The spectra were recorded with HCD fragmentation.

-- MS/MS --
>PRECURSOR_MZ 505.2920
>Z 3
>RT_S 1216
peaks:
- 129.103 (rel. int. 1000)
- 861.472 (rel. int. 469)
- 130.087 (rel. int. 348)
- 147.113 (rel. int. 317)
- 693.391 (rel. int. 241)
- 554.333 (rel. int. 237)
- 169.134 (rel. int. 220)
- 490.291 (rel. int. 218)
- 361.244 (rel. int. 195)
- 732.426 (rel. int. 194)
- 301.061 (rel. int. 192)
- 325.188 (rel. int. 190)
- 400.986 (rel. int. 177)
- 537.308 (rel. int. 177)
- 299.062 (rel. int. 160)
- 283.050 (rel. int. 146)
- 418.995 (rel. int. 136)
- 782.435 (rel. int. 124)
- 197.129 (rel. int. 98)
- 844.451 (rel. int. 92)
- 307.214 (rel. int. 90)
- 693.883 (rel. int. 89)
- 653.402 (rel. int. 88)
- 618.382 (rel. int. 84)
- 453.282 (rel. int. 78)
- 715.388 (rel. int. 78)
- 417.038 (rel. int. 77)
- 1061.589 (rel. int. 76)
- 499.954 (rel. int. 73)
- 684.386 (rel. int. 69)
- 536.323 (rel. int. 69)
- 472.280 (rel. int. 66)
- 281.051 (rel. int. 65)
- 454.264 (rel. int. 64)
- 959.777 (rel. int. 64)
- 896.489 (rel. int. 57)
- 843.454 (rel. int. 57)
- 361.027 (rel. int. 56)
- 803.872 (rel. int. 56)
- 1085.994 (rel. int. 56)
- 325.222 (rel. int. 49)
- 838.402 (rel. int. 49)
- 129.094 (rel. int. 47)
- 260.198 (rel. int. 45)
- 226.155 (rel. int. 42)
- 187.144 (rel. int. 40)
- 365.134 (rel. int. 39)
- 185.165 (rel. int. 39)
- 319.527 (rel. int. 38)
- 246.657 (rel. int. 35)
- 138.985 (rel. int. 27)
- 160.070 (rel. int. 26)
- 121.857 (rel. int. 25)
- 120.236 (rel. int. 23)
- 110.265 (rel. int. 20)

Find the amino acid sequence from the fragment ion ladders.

Taking the precursor at m/z 505.2920 with its charge of 3+, we get a neutral mass of 1512.854 Da.

y series from the C-terminal end, starting value H2O + H+ (19.018):
y1 147.113: +128.095 = K
y2 260.198: +113.085 = L/I
y3 361.244: +101.046 = T
y4 490.291: +129.047 = E
y5 618.382: +128.091 = K
y6 732.426: +114.044 = N
y7 861.472: +129.046 = E
y9 1061.589: +200.117 = possibly L/I + S, or T + V
From the final y ion to the full peptide (MH+): 452.27 = an unresolved gap

With a proton (1.007) as the starting point, the b ladder from the N-terminus reads:
b2 226.155: +225.148 = possibly K + P
b3 325.222: +99.067 = V
b4 453.282: +128.060 = Q
b5 554.333: +101.051 = T
b6 653.402: +99.069 = V
b7 782.435: +129.033 = E
b8 896.489: +114.054 = N

That gives <225.148>VQTVENKETLK; these steps do not settle the rest. L is written for L/I.

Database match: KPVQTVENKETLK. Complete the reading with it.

225.148: KP, 225.148 by calculation
The whole peptide comes to 1512.851 Da, against 1512.854 measured.

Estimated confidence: almost certain
What each peak is: y1-H2O at 129.10; y1-NH3 at 130.09; y1 at 147.11; internal PV-CO at 169.13; internal PV at 197.13; b2 at 226.16; y2 at 260.20; b3-H2O at 307.21; internal PVQ at 325.19; b3 at 325.22; y3 at 361.24; b4 at 453.28; y4-H2O at 472.28; y4 at 490.29; b5-H2O at 536.32; b5-NH3 at 537.31; b5 at 554.33; y5 at 618.38; b6 at 653.40; b12++ at 684.39; y12++ at 693.39; y6-NH3 at 715.39; y6 at 732.43; b7 at 782.44; y7-H2O at 843.45; y7-NH3 at 844.45; y7 at 861.47; b8 at 896.49; y9 at 1061.59